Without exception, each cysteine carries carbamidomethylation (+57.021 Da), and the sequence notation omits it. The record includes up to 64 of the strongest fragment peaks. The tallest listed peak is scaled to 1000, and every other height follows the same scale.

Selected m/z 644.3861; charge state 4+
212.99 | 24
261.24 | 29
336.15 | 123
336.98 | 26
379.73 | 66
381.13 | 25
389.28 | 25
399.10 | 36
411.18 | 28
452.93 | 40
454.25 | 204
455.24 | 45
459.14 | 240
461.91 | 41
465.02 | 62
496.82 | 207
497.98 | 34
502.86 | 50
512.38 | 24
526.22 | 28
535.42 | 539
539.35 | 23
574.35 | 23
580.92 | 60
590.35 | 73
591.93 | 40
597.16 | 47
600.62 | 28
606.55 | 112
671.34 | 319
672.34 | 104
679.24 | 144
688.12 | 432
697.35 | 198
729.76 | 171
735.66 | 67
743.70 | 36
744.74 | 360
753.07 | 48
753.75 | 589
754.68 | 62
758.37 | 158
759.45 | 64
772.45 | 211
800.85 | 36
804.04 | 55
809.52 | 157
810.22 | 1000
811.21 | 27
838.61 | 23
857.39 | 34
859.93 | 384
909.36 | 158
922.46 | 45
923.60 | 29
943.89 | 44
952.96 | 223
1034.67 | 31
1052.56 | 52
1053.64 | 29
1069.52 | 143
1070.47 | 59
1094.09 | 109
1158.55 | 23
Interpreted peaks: 261.24 = y_2 +IE, 389.28 = y_3 +K, 574.35 = y_5 +NA, 671.34 = y_6 +P, 336.15 = y_6^2, 758.37 = y_7 +S, 379.73 = y_7^2, 857.39 = y_8 +V, 1069.52 = y_10 +PD, 591.93 = y_11^2 +L, 454.25 = b_4, 539.35 = b_10^2, 697.35 = b_13^2 +TIT, 753.75 = b_14^2 +L, 859.93 = b_16^2 +PD, 909.36 = b_17^2 +V, 606.55 = b_17^3, 952.96 = b_18^2 +S, 1094.09 = b_21^2 +PNA, 729.76 = b_21^3, 772.45 = b_22^3 +K, 810.22 = b_23^3 +I, 688.12 = b_13-H2O^2, 535.42 = y_10^2 or b_15^3, 455.24 = b_4 13C, 672.34 = y_6 13C, 759.45 = y_7 13C, 1070.47 = y_10 13C
Rank 1: RIAIPKTLIATITLPDVSPNAKIE
Confidence: firm, 99%
Error: -0.1 ppm | Bonds covered: 11 of 23 | Order taken from the database: R1-I4, P5-A10, T11-T13, P15-D16, N20-A21

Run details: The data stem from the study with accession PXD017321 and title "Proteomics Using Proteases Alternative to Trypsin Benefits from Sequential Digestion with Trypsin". Sample organism: Schizosaccharomyces pombe OY26. The sample: strain: oy26; material: whole cell lysate; extract: in-gel digest with GluC. The peptides come from proteins digested with Glu-C. Acquisition: CID on LTQ Orbitrap Elite. Expect fragment mass errors of up to 0.5 m/z.